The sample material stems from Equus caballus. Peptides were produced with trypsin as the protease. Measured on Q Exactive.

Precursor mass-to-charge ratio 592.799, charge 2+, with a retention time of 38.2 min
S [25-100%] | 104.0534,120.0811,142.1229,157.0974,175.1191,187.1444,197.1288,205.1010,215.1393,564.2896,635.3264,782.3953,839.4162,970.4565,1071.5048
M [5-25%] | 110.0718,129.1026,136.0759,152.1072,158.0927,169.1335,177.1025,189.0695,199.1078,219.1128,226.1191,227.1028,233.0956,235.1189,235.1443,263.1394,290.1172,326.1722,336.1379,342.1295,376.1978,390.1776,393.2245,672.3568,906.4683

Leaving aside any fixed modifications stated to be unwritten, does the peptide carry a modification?
None.

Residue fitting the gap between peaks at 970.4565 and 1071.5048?
Difference 101.0483, in line with threonine (T) (residue mass 101.0477).

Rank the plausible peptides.
1. ITMGFAGNFAR (99%)

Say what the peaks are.
104.0534 is imm M, 120.0811 is imm F, 158.0927 is y1-NH3+, 175.1191 is y1+, 187.1444 is a2+, 189.0695 is internal MG, 197.1288 is b2-H2O+, 205.1010 is internal TM-CO, 215.1393 is b2+, 219.1128 is internal FA, 233.0956 is internal TM, 290.1172 is internal TMG, 336.1379 is internal MGF, 376.1978 is y3-NH3+, 390.1776 is internal FAGN, 393.2245 is y3+, 564.2896 is y5+, 635.3264 is y6+, 782.3953 is y7+, 839.4162 is y8+, 970.4565 is y9+, 1071.5048 is y10+